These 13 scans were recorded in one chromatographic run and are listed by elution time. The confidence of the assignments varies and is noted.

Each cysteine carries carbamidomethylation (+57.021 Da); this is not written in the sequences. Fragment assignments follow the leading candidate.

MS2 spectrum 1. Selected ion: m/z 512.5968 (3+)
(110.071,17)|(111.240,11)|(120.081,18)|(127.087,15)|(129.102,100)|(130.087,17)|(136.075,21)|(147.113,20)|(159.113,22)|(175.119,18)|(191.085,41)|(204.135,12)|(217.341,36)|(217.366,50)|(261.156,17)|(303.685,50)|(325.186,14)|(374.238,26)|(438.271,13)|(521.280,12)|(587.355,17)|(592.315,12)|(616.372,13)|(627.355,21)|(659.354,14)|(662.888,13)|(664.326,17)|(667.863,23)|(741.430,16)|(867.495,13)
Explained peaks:
147.113 y1
204.135 y2
261.156 y3
374.238 y4
616.372 y6
659.354 y12²⁺
129.102 y1-H2O
130.087 y1-NH3
627.355 y12-CH4SO²⁺
191.085 a2
Top candidate: M(ox)AGMRPIM(ox)LELGGK, possible, 60%; else M(ox)AGM(ox)RPIMLELGGK, unlikely, 25%
Too few site-determining ions to place the modification firmly.

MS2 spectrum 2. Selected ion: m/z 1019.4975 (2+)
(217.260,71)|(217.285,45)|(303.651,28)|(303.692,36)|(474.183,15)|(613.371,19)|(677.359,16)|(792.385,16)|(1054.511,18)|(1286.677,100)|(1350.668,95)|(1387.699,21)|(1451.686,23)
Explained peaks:
677.359 y7
792.385 y8
1054.511 y10
1350.668 y13
1451.686 y14
474.183 b5
Top candidate: SEEAGITPQAYVDGM(ox)AVGVK, probable, 90%
Elemental formula: C87H140N22O32S
Backbone bonds with an ion: 6 of 19

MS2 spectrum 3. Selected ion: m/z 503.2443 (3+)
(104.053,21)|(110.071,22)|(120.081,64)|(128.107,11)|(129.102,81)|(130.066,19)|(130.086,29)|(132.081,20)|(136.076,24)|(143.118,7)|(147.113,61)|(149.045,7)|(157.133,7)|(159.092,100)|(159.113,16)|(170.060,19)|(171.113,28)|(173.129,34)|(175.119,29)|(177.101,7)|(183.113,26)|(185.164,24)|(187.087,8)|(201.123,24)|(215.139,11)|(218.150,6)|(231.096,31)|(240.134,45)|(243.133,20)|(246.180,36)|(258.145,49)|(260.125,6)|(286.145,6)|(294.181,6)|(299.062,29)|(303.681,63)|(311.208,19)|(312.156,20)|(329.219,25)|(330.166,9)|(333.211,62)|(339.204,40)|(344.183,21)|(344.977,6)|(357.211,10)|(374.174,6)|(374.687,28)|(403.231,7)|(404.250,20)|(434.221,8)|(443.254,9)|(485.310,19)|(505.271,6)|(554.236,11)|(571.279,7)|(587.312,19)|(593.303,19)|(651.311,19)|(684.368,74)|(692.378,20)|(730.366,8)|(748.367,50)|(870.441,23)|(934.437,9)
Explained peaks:
175.119 y1
403.231 y3
651.311 y5
748.367 y6
374.687 y6²⁺
934.437 y7
201.123 b2
330.166 b3
443.254 b4
587.312 y5-CH4SO
684.368 y6-CH4SO
730.366 y6-H2O
870.441 y7-CH4SO
183.113 b2-H2O
312.156 b3-H2O
173.129 a2
344.183 internal TEL
374.174 internal ELM
104.053 Imm-M
159.092 Imm-W
Top candidate: VTELMWPM(ox)TVER, probable, 90%
Elemental formula: C66H106N16O20S2
Backbone bonds with an ion: 8 of 11

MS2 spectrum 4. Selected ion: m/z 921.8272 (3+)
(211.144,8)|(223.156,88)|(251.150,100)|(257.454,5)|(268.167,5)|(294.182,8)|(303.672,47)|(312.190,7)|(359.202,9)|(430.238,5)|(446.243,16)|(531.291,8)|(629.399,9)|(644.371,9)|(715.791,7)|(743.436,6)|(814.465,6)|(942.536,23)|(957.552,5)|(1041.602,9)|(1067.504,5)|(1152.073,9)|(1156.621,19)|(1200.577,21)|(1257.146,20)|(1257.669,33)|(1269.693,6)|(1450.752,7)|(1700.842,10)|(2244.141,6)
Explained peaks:
629.399 y6
957.552 y9
1450.752 y14
1700.842 y16
1152.073 y22²⁺
1257.146 y24²⁺
251.150 b2
223.156 a2
Top candidate: HLPLTLSMGISYGNANHSQIGQIALK, possible, 60%

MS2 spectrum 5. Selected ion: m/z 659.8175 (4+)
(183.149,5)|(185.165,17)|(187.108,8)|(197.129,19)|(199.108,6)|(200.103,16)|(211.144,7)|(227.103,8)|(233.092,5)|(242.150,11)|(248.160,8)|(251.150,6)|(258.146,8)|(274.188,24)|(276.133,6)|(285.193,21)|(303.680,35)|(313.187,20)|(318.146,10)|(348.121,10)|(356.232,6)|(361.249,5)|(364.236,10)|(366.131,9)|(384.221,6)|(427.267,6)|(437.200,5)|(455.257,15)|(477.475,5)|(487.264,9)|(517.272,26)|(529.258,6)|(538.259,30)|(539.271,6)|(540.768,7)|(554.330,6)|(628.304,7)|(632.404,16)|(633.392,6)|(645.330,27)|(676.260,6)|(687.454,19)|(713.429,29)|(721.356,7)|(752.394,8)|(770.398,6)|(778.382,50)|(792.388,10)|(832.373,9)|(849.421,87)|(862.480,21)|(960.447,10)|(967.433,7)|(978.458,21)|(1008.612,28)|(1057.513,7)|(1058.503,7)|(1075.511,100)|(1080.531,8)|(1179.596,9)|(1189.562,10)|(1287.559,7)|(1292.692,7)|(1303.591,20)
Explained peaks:
274.188 y2
517.272 y4
645.330 y5
792.388 y6
849.421 y7
978.458 y8
1075.511 y9
538.259 y9²⁺
1189.562 y10
1303.591 y11
200.103 b3
313.187 b4
384.221 b5
455.257 b6
554.330 b7
770.398 b9
628.304 y5-NH3
960.447 y8-H2O
1057.513 y9-H2O
1058.503 y9-NH3
529.258 y9-H2O²⁺
752.394 b9-H2O
285.193 a4
427.267 a6
199.108 internal PE-CO
227.103 internal PE
242.150 internal AGI
276.133 internal FQ
366.131 internal YSD
Top candidate: AAGIAAVDTVYSDVNNPEGFQNEVR, confident, 99%
Elemental formula: C113H174N32O41
Backbone bonds with an ion: 15 of 24

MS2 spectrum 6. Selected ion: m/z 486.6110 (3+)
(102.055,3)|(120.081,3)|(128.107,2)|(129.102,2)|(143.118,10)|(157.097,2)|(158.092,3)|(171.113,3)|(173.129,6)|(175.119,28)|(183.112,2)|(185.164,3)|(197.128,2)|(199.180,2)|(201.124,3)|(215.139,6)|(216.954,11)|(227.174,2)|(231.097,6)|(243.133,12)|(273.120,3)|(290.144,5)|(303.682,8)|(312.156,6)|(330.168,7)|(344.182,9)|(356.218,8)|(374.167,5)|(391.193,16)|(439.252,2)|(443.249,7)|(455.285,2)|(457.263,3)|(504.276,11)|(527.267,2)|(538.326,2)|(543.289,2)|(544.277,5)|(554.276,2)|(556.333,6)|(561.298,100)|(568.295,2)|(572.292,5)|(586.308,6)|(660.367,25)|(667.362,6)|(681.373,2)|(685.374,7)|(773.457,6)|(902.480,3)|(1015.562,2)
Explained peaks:
175.119 y1
290.144 y2
391.193 y3
504.276 y4
561.298 y5
660.367 y6
773.457 y7
201.124 b2
330.168 b3
443.249 b4
556.333 b5
685.374 b6
158.092 y1-NH3
273.120 y2-NH3
374.167 y3-NH3
543.289 y5-H2O
544.277 y5-NH3
183.112 b2-H2O
312.156 b3-H2O
538.326 b5-H2O
667.362 b6-H2O
173.129 a2
129.102 internal VG-CO
143.118 internal GL-CO
157.097 internal VG
171.113 internal GL
197.128 internal LT-H2O
199.180 internal LL-CO
215.139 internal LT
227.174 internal LL
231.097 internal TE
243.133 internal EL
344.182 internal TEL
356.218 internal ELL
455.285 internal LELV
457.263 internal TELL
102.055 Imm-E
Top candidate: VTELLELVGLTDR, confident, 99%
Elemental formula: C64H112N16O22
Backbone bonds with an ion: 11 of 12

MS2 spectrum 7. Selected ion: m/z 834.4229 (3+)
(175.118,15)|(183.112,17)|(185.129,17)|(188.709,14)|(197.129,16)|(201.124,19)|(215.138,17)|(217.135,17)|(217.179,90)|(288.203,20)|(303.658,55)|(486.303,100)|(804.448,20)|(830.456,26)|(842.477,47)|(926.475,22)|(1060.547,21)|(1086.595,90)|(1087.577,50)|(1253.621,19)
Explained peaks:
175.118 y1
486.303 y4
842.477 y8
1086.595 y10
185.129 b2
Top candidate: ALAADQDIILM(ox)DEPFGALDPITR, possible, 60%

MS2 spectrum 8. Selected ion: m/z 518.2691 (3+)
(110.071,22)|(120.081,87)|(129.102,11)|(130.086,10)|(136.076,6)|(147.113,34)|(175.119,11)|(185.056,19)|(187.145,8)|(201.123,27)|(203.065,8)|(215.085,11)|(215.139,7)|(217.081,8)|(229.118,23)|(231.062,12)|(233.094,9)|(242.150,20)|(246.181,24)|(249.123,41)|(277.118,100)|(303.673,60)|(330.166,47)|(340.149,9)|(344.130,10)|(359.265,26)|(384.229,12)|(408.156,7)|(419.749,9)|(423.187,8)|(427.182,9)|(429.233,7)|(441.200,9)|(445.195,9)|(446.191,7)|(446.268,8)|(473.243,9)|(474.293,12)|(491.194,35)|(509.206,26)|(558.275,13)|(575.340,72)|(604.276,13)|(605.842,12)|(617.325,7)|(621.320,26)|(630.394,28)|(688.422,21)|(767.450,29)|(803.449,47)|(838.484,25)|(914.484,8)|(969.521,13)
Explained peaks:
147.113 y1
246.181 y2
359.265 y3
474.293 y4
575.340 y5
688.422 y6
803.449 y7
277.118 b2
408.156 b3
509.206 b4
129.102 y1-H2O
130.086 y1-NH3
914.484 y8-NH3
491.194 b4-H2O
604.276 b5-H2O
249.123 a2
187.145 internal TL-CO
201.123 internal DL-CO
215.085 internal MT-H2O
215.139 internal TL
217.081 internal TD
229.118 internal DL
233.094 internal MT
242.150 internal LQ
330.166 internal DLT
429.233 internal TDLV
445.195 internal DLTD
120.081 Imm-F
Top candidate: FEMTLQDLTDLVK, confident, 99%
Elemental formula: C69H113N15O23S
Backbone bonds with an ion: 10 of 12
Further peaks fit a co-eluting peptide: DDLAAVMAHLAASLR (3+, m/z 518.61): y1 175.119, b2 231.062, y4 446.268, y6 630.394, y7 767.450, y8 838.484

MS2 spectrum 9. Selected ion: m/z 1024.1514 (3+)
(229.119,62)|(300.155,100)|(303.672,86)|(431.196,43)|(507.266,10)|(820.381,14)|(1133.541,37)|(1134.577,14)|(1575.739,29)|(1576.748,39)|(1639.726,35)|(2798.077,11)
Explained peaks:
1133.541 y19²⁺
229.119 b2
300.155 b3
431.196 b4
Top candidate: DIAMVFQNYALYPHM(ox)SVYDNM(ox)AFGLK, possible, 60%

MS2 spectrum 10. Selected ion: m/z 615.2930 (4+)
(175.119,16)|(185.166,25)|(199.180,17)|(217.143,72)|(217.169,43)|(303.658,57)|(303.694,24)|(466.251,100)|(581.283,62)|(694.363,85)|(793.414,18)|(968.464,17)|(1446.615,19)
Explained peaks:
175.119 y1
466.251 y4
581.283 y5
694.363 y6
Top candidate: EGLMTTIHAYTGDQM(ox)VLDGPHR, unlikely, 30%; else EGLM(ox)TTIHAYTGDQMVLDGPHR, unlikely, 30%
Too few site-determining ions to place the modification firmly.

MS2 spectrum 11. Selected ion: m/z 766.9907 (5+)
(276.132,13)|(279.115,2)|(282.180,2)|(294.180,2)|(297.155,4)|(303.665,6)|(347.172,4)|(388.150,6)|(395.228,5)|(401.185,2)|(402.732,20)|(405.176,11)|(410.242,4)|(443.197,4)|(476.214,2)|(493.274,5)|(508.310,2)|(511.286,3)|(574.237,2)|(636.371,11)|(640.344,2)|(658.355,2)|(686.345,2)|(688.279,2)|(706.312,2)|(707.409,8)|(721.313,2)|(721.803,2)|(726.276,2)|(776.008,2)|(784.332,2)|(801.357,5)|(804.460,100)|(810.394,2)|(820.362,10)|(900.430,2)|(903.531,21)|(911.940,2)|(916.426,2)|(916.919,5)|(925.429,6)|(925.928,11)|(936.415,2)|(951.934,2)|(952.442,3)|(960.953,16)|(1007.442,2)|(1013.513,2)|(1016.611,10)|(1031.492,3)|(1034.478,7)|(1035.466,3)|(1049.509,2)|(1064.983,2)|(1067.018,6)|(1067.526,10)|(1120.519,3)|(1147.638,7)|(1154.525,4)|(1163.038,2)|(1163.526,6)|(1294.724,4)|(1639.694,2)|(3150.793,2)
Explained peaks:
294.180 y2
395.228 y3
508.310 b5
900.430 b8
1013.513 b9
1031.492 b20²⁺
1067.018 b21²⁺
1067.526 b21²⁺+i
Top candidate: VLPTPMM(ox)NIINGGSHSDAPIAFQEFM(ox)IVPAGAPTFK, unlikely, 30%; else VLPTPM(ox)MNIINGGSHSDAPIAFQEFM(ox)IVPAGAPTFK, unlikely, 30%
Too few site-determining ions to place the modification firmly.

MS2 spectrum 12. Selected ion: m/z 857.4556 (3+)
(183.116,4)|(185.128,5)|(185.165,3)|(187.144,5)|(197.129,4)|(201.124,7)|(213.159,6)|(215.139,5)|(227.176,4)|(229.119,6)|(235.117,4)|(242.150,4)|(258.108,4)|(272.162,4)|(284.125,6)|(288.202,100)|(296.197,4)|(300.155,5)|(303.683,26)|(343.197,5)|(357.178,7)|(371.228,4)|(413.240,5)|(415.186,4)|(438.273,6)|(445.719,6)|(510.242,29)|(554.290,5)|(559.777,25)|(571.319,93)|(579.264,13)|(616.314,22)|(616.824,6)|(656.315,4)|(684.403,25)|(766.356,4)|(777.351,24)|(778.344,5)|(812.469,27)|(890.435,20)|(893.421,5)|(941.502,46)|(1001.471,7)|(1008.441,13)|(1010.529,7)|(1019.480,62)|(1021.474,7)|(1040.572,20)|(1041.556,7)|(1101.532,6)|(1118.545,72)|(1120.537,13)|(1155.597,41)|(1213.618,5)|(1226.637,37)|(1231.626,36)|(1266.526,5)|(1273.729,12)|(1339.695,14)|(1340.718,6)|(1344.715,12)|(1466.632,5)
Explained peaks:
288.202 y2
571.319 y5
684.403 y6
941.502 y8
1040.572 y9
1155.597 y10
1226.637 y11
235.117 b2
777.351 b7
890.435 b8
445.719 b8²⁺
1019.480 b9
510.242 b9²⁺
1118.545 b10
559.777 b10²⁺
1231.626 b11
616.314 b11²⁺
1344.715 b12
554.290 y5-NH3
1010.529 y18-NH3²⁺
1001.471 b9-H2O
1213.618 b11-H2O
185.128 internal LA
185.165 internal VL-CO
201.124 internal EV-CO
213.159 internal VL
227.176 internal LL
229.119 internal EV
242.150 internal QI
258.108 internal EQ
284.125 internal PAD
300.155 internal EIG
357.178 internal ENL
413.240 internal LLAD
Top candidate: HPEIGENLEVLLADVEQIPADIR, confident, 99%
Elemental formula: C113H184N30O38
Backbone bonds with an ion: 13 of 22

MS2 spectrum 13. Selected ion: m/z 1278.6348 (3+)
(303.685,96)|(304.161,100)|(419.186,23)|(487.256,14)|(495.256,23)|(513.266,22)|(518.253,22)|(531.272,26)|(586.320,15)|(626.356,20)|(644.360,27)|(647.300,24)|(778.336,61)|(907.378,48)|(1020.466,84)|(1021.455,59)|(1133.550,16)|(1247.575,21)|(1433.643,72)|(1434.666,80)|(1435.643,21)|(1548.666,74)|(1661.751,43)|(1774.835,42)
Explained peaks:
304.161 y2
419.186 y3
518.253 y4
647.300 y5
778.336 y6
907.378 y7
1020.466 y8
1133.550 y9
1247.575 y10
1433.643 y12
1548.666 y13
1661.751 y14
1774.835 y15
531.272 b6
644.360 b7
513.266 b6-H2O
626.356 b7-H2O
487.256 internal PIFE
586.320 internal PIFEV
Top candidate: STLSAAIMGNPIFEVTQGEILLDGENILEMEVDER, probable, 90%
Elemental formula: C165H269N41O59S2
Backbone bonds with an ion: 15 of 34

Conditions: The sample comes from Streptococcus mutans serotype C. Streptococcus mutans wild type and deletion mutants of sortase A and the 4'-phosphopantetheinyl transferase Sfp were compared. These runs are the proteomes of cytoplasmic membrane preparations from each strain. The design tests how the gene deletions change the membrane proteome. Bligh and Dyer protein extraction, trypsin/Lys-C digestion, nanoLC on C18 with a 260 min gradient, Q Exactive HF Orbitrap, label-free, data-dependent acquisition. The sample: material: cytoplasmic membrane; medium: Terleckyj defined medium; genotype: wild type. The proteins underwent trypsin digestion. Instrument of acquisition: Q Exactive HF.